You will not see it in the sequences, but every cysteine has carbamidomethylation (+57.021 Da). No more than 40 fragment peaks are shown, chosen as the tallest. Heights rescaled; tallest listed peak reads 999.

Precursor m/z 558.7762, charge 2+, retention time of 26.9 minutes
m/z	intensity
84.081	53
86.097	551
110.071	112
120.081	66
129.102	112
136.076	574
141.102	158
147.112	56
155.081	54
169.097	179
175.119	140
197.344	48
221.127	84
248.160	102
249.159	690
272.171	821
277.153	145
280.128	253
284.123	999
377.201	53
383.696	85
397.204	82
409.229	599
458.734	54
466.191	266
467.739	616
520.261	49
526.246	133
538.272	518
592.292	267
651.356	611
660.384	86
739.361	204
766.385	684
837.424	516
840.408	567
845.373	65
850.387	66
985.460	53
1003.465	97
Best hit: (pyro)-QAPADLEHPR
How sure: 99%
Close rivals: none found
Mods: cyclisation to pyroglutamate on the N-terminus
Molecular formula: C48H73N15O16
Calculated mass: 1115.5360 Da
Mass error: +1.7 ppm
Bonds covered: 8 of 9
Taxon: Sordaria macrospora
Observed mass: 1115.538 Da
Explained peaks: internal-PAD 284.123, y2 272.171, y6 766.385, y8(2+) 467.739, y5 651.356, y3 409.229, imm. L/I 86.097, y4 538.272, y7 837.424, b5 466.191, b3 280.128, internal-AP 169.097, internal-AP-CO 141.102, y1 175.119, internal-PADLE 526.246, imm. H 110.071, y6(2+) 383.696, internal-PADL 397.204, b8 845.373, a2 155.081, y8-H2O(2+) 458.734, y4-H2O 520.261
Apparently also in the isolation window: LYTFSQETK [z=2] - y1 147.112, y2 248.160, b2 277.153, y3 377.201, y5 592.292, y6 739.361, y7 840.408, y8 1003.465

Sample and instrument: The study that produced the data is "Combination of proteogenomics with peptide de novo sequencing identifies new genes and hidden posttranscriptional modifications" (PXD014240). Taxon: Sordaria macrospora. Conditions of this sample: strain: R19027 (wild type); genotype: wild type; genome: PRJNA391581; material: mycelium; time: 7 days; medium: BMM liquid medium; method: trypsin digestion, pH 8. The digestion used trypsin.